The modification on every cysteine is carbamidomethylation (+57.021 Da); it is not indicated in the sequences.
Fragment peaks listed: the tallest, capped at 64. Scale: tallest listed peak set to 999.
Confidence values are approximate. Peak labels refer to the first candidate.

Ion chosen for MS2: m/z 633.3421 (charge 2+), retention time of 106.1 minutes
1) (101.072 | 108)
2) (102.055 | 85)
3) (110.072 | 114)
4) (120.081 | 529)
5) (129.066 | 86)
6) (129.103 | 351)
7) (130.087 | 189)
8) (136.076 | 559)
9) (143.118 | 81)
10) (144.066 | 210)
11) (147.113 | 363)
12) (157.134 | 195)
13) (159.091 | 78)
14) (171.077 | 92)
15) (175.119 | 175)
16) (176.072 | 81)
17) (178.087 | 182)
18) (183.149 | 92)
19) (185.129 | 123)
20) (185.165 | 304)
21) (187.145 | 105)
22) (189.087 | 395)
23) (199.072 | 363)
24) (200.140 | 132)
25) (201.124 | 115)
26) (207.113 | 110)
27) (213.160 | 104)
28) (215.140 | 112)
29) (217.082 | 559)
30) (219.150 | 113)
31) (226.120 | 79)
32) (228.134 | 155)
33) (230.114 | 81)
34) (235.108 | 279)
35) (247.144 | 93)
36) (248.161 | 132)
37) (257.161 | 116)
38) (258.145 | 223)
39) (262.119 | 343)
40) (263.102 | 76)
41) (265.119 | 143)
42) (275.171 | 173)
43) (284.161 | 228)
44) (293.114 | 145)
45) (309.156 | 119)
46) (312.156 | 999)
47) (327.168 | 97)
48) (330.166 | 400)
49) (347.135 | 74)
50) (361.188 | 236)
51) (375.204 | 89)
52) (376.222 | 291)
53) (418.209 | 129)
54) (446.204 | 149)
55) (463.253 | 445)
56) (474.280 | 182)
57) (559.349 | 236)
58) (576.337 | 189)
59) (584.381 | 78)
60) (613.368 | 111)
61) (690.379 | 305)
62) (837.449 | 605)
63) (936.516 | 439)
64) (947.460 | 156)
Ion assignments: 312.156: b3-H2O, 837.449: y7, 217.082: b2, 120.081: immonium F, 463.253: y4, 936.516: y8, 330.166: b3, 189.087: a2, 147.113: y1, 199.072: b2-H2O, 129.103: y1-H2O, 262.119: internal-FN, 690.379: y6, 185.165: internal-IV-CO, 376.222: y3, 361.188: internal-VFN, 258.145: y2-NH3, 130.087: y1-NH3, 576.337: y5, 275.171: y2, 228.134: internal-NI, 200.140: internal-NI-CO, 257.161: y2-H2O, 201.124: internal-IS, 219.150: internal-VF-CO, 215.140: internal-TI, 101.072: immonium Q, 187.145: internal-TI-CO, 213.160: internal-IV, 247.144: internal-VF, 375.204: internal-FNI, 230.114: internal-TQ
Leading candidate: DTIVFNISTQK (confident, 99%)
Mods: none
Molecular formula: C56H92N14O19
Monoisotopic mass: 1264.6663 Da
Precursor mass error: +2.6 ppm
Share of listed intensity explained: 66%
Bond coverage: 9 of 10
Species: Caenorhabditis elegans
Measured neutral mass: 1264.670 Da
Termini: one end was not made by the enzyme

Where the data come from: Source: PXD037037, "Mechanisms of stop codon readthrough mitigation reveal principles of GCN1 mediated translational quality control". The study's record names Caenorhabditis elegans and Homo sapiens. Proteolysis: trypsin. The measurements used Q Exactive HF as the mass spectrometer and HCD for fragmentation.